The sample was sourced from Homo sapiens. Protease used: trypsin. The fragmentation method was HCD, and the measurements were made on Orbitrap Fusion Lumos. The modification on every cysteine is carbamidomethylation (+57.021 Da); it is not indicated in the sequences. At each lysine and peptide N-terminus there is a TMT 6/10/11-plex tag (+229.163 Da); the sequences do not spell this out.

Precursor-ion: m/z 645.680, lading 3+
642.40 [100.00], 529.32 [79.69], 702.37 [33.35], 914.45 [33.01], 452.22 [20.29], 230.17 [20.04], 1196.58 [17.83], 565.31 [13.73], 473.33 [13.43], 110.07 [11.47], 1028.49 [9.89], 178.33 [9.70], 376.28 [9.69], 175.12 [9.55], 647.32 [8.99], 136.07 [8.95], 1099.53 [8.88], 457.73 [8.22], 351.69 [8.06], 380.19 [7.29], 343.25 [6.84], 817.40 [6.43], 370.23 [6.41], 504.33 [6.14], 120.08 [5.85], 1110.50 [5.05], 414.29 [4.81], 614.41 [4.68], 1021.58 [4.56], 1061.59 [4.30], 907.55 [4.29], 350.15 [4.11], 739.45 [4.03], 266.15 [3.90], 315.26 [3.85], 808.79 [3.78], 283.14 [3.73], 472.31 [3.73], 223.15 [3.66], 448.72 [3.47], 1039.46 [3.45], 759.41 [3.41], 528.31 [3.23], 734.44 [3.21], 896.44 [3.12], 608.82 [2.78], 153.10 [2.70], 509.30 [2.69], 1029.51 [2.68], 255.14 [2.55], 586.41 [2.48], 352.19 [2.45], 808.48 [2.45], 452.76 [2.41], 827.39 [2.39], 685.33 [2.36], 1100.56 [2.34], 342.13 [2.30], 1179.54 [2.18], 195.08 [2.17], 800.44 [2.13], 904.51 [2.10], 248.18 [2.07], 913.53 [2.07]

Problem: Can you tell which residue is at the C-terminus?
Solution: Arginine, i.e. R.

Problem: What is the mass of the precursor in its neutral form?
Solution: It comes to 1934.018 Da, via (m/z − 1.00728) × 3.

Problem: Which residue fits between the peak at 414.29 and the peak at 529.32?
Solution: Observed difference: 115.03. Matching residue: aspartate (D). Residue mass: 115.03.

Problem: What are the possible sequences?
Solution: IADLPPANPDHIGGYR, firm, 99%

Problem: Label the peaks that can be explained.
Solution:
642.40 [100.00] b4+, 529.32 [79.69] b3+, 702.37 [33.35] y6+, 914.45 [33.01] y8+, 452.22 [20.29] y4+, 230.17 [20.04] intact tag, 1196.58 [17.83] y11+, 565.31 [13.73] y5+, 473.33 [13.43] n/a, 110.07 [11.47] imm(H), 1028.49 [9.89] y9+, 178.33 [9.70] n/a, 376.28 [9.69] n/a, 175.12 [9.55] y1+, 647.32 [8.99] y12++, 136.07 [8.95] imm(Y), 1099.53 [8.88] y10+, 457.73 [8.22] y8++, 351.69 [8.06] y6++, 380.19 [7.29] PPAN internal, 343.25 [6.84] b1+, 817.40 [6.43] y7+, 370.23 [6.41] n/a, 504.33 [6.14] n/a, 120.08 [5.85] n/a, 1110.50 [5.05] n/a, 414.29 [4.81] b2+, 614.41 [4.68] a4+, 1021.58 [4.56] b8+, 1061.59 [4.30] n/a, 907.55 [4.29] b7+, 350.15 [4.11] PDH internal, 739.45 [4.03] b5+, 266.15 [3.90] PPA internal, 315.26 [3.85] a1+, 808.79 [3.78] n/a, 283.14 [3.73] PAN internal, 472.31 [3.73] n/a, 223.15 [3.66] n/a, 448.72 [3.47] y8-H2O++, 1039.46 [3.45] n/a, 759.41 [3.41] n/a, 528.31 [3.23] n/a, 734.44 [3.21] n/a, 896.44 [3.12] y8-H2O+, 608.82 [2.78] n/a, 153.10 [2.70] n/a, 509.30 [2.69] n/a, 1029.51 [2.68] n/a, 255.14 [2.55] n/a, 586.41 [2.48] n/a, 352.19 [2.45] n/a, 808.48 [2.45] n/a, 452.76 [2.41] n/a, 827.39 [2.39] n/a, 685.33 [2.36] n/a, 1100.56 [2.34] n/a, 342.13 [2.30] n/a, 1179.54 [2.18] n/a, 195.08 [2.17] n/a, 800.44 [2.13] n/a, 904.51 [2.10] n/a, 248.18 [2.07] n/a, 913.53 [2.07] n/a

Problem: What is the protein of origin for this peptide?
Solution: Electrogenic aspartate/glutamate antiporter SLC25A12, mitochondrial (SLC25A12, O75746), residues 625 to 640.

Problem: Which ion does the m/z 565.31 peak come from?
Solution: At m/z 565.31 the ion is y5+, which denotes the last 5 residues (IGGYR), charge 1+.

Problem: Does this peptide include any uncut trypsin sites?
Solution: Missed sites: 0.

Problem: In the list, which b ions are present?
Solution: b1, b2, b3, b4, b5, b7 and b8.